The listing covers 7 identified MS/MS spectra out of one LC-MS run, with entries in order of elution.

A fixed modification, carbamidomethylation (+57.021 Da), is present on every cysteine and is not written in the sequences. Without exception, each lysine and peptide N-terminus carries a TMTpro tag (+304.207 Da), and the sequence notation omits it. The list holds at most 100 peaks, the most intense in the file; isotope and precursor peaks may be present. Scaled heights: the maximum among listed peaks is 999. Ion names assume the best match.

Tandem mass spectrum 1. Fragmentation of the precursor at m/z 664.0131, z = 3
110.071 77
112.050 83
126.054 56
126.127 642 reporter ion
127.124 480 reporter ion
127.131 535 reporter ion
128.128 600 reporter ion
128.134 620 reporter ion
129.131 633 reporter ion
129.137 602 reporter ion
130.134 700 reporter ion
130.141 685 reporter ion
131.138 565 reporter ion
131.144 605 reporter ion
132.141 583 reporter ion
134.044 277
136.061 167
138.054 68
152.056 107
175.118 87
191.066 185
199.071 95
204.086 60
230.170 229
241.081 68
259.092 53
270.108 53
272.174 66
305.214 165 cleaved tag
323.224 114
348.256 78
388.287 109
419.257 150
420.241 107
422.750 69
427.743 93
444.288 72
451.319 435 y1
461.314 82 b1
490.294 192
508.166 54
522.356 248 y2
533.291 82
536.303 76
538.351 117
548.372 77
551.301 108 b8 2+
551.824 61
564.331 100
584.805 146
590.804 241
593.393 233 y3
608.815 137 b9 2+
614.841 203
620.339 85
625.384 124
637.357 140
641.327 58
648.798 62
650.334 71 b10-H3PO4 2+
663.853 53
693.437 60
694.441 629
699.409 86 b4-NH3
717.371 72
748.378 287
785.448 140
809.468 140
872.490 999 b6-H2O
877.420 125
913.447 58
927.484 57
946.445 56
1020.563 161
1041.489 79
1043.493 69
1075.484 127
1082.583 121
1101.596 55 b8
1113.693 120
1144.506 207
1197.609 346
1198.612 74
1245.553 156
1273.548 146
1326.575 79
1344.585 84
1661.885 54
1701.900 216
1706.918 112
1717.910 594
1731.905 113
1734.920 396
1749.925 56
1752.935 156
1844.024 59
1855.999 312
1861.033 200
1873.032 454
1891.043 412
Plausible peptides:
  RPSASSPNN[+0.9840]T[+79.9663]AAK 0.90
Intensity explained: 47%; Cleavages seen: 6 of 12; Protein match: Lysine-specific demethylase PHF2 (Phf2, Q9WTU0); Measured neutral mass: 1989.017 Da

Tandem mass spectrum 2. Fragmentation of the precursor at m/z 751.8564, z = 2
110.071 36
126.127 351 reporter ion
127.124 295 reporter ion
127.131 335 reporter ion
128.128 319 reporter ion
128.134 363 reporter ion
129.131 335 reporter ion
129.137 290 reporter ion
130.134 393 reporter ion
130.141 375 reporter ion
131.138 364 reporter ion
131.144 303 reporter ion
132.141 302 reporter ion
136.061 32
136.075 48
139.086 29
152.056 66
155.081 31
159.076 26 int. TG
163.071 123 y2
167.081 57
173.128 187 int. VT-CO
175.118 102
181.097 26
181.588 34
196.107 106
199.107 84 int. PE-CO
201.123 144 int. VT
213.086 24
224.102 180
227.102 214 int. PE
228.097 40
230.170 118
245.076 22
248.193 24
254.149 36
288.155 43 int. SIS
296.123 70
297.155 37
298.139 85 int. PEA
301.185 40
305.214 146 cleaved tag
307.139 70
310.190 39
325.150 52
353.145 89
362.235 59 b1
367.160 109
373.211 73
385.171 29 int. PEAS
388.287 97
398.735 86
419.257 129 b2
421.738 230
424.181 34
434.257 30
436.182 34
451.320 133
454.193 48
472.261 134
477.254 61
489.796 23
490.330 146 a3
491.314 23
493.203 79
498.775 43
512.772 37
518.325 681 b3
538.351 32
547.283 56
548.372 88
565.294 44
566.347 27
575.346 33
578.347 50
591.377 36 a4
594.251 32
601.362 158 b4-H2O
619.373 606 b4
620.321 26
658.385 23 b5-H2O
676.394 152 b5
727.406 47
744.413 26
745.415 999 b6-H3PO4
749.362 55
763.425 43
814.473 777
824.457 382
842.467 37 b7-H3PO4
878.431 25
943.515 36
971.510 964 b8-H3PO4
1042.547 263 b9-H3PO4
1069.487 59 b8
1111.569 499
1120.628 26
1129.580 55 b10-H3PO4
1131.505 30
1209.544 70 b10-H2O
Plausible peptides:
  GGVTGS[+79.9663]PEASISG 0.99
Intensity explained: 66%; Cleavages seen: 7 of 12; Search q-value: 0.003; Protein match: AHNAK nucleoprotein (Ahnak, E9Q616); Measured neutral mass: 1501.698 Da

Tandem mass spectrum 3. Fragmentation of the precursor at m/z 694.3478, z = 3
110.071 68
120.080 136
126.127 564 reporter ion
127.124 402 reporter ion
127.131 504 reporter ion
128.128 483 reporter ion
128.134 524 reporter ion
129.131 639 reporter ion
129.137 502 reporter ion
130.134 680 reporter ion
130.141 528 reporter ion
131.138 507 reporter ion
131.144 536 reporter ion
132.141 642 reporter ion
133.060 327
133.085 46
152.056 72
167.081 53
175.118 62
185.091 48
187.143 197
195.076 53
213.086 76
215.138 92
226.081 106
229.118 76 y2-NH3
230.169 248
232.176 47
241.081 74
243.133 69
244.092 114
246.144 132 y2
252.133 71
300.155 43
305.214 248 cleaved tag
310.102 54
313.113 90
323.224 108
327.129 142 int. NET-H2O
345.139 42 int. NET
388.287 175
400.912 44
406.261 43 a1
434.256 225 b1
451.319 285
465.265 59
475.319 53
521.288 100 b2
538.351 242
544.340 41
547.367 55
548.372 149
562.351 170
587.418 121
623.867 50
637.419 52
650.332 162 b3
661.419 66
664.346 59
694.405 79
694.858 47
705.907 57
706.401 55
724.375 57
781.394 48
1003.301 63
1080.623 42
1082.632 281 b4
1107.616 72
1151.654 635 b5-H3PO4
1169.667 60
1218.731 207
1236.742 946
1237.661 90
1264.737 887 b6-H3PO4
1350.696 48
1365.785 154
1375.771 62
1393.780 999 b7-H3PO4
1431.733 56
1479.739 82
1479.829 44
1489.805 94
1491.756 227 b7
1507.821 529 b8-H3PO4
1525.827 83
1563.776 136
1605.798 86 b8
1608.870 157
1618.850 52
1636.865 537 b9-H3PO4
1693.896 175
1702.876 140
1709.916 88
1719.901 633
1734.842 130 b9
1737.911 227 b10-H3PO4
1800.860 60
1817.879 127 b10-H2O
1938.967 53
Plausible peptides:
  ESEKS[+79.9663]LENETLN 0.95
Intensity explained: 61%; Cleavages seen: 8 of 11; Protein match: Eukaryotic translation initiation factor 4B (Eif4b, Q8BGD9); Measured neutral mass: 2080.022 Da

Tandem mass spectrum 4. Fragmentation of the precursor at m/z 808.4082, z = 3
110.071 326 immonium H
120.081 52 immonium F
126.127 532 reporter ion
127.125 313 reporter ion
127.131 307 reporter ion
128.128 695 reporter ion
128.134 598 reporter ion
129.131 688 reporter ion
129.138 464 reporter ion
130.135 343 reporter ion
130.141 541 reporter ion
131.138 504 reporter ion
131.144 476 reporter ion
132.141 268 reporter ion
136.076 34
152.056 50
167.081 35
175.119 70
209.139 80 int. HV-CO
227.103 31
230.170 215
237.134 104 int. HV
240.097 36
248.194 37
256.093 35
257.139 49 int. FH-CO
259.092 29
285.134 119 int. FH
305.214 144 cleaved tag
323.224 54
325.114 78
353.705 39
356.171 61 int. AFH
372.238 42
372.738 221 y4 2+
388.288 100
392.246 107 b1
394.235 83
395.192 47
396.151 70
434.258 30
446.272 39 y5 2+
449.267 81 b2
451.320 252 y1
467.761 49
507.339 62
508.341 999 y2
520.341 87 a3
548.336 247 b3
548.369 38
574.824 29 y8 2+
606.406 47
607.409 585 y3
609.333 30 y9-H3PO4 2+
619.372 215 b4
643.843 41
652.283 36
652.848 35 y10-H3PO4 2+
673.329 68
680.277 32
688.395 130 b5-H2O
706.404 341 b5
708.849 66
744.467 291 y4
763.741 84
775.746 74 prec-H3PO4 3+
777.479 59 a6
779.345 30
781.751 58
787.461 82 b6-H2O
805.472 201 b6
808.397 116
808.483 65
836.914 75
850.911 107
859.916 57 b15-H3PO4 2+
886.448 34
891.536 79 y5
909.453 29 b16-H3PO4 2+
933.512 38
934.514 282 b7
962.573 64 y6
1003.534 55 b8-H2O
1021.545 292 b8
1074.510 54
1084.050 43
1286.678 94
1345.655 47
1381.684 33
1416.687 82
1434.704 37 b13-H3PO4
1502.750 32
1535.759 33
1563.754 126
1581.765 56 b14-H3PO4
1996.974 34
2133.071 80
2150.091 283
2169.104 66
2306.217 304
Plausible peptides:
  SGVASVESSS[+79.9663]GEAFHVGK 0.95
Intensity explained: 77%; Cleavages seen: 15 of 17; Protein match: Alpha-2-HS-glycoprotein (AHSG, P12763); Measured neutral mass: 2422.203 Da

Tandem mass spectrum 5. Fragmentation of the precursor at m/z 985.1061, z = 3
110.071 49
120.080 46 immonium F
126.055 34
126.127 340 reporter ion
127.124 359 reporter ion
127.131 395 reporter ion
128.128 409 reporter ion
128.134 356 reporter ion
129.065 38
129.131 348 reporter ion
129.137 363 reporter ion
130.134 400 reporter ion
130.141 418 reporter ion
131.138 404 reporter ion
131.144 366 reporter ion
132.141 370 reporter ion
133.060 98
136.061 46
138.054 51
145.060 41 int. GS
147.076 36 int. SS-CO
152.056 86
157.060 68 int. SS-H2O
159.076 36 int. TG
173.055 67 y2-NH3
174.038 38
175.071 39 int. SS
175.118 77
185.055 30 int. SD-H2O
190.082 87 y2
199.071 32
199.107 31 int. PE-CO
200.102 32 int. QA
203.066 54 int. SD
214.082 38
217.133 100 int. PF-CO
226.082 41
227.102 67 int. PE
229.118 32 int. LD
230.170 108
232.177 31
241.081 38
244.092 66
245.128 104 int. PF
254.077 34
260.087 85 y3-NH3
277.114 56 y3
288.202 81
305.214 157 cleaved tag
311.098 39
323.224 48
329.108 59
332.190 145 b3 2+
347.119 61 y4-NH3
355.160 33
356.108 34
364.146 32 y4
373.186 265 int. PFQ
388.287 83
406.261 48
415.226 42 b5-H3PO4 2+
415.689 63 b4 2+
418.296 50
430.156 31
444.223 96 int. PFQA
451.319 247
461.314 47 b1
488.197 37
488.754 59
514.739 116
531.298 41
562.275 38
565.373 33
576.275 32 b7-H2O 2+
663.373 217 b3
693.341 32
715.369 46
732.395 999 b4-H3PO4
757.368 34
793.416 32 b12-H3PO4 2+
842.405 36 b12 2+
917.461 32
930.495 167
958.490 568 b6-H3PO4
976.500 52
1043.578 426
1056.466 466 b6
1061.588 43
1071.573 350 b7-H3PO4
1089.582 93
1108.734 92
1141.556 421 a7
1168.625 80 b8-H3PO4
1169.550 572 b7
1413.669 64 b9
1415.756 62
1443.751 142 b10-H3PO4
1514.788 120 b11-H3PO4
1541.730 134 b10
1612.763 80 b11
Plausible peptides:
  RSDS[+79.9663]PEIPFQAATGSSDGLDSSSSGN 0.99
Intensity explained: 78%; Cleavages seen: 12 of 25; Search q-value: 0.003; Measured neutral mass: 2952.296 Da

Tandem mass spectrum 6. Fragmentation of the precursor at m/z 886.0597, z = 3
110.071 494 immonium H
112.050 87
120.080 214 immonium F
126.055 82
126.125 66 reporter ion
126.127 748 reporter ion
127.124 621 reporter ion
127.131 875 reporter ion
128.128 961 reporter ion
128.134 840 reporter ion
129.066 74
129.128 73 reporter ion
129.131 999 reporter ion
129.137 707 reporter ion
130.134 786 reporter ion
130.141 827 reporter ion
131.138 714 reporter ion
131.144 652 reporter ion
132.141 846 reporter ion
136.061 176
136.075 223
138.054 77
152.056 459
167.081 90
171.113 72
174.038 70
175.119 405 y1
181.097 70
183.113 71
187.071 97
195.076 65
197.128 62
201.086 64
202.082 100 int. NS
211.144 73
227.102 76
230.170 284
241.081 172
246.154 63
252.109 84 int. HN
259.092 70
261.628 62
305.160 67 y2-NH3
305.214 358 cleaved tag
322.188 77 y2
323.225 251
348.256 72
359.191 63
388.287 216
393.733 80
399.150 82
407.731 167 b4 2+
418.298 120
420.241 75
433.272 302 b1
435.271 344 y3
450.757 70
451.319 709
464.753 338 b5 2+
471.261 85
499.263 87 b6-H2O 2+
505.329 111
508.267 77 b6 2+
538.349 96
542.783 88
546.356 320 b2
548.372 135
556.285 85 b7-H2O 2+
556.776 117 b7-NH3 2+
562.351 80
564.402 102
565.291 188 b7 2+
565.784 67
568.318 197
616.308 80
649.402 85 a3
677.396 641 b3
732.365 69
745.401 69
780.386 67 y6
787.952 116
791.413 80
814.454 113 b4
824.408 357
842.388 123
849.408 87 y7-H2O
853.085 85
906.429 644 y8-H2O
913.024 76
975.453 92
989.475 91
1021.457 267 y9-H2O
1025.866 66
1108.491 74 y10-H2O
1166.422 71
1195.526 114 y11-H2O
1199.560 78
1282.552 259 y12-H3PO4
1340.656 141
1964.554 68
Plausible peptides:
  QLMHNSNFS[+79.9663]SSN[+0.9840]GSTEDLFR 0.90
Intensity explained: 69%; Cleavages seen: 11 of 19; Protein match: Rab11 family-interacting protein 4 (Rab11fip4, Q8BQP8); Measured neutral mass: 2655.157 Da

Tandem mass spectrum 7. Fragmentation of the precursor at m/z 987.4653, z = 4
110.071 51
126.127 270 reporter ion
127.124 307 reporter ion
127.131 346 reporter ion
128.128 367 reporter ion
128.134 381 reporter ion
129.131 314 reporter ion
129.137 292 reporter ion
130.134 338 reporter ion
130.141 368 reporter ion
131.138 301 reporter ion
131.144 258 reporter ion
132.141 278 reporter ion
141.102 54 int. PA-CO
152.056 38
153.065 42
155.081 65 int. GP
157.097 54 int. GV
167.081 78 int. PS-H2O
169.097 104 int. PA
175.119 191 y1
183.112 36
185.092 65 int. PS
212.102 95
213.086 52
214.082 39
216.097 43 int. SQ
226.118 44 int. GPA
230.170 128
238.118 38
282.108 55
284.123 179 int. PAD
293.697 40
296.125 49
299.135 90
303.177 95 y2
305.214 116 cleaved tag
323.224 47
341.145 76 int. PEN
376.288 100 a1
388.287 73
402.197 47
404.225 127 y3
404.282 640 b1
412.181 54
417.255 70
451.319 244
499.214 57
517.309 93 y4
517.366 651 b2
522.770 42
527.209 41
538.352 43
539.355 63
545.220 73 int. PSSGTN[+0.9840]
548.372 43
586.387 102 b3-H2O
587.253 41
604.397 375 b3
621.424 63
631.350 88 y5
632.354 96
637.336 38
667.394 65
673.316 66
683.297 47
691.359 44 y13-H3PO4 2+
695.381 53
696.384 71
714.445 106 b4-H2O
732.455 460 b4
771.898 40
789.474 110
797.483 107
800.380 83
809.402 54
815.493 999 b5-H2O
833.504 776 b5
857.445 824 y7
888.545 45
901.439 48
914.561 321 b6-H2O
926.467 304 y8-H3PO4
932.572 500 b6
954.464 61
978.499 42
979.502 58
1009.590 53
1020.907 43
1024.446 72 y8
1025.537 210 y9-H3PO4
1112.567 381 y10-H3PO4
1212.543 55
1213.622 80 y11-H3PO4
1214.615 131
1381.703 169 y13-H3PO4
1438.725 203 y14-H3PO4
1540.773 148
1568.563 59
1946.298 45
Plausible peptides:
  VLSQTVPSSGTN[+0.9840]GVSM[+15.9949]PADCTGPATSVS[+79.9663]PENLTQR 0.90
Intensity explained: 79%; Cleavages seen: 13 of 34; Protein match: Ran-binding protein 3 (Ranbp3, Q9CT10); Measured neutral mass: 3945.832 Da

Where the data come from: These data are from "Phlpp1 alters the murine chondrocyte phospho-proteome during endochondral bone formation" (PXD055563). Sample source (organism): Mus musculus. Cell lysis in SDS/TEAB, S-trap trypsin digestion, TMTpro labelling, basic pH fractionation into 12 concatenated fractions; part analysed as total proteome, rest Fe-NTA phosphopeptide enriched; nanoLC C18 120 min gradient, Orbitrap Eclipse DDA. The sample: material: chondrocytes; extract: phosphopeptide enriched (Fe-NTA); fraction: 08. For digestion, trypsin was used.